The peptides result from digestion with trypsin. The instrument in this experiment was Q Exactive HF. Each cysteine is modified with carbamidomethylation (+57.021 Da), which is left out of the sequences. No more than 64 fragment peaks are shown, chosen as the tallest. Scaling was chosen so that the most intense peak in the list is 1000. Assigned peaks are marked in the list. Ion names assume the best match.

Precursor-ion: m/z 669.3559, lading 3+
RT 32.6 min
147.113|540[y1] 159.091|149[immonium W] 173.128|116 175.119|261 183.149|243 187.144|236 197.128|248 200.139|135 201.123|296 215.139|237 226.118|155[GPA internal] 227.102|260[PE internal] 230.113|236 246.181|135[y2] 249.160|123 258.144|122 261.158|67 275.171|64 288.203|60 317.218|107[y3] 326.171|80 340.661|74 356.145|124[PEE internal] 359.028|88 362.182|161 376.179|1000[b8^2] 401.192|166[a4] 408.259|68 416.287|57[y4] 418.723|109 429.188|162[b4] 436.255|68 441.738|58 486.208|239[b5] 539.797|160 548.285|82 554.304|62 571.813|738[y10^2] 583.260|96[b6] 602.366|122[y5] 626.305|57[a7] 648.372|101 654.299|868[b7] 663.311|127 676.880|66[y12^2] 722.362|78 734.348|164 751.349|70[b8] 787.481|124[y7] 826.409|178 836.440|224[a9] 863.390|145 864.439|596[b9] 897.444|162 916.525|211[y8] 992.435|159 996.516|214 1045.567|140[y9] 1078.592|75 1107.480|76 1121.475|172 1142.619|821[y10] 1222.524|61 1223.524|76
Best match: GAYHGPAPIPEEGKWVAVK, firm
Modifications: none | Molecular formula: C94H140N24O25 | Intensity explained: 58% | Backbone bonds with an ion: 14 of 18 | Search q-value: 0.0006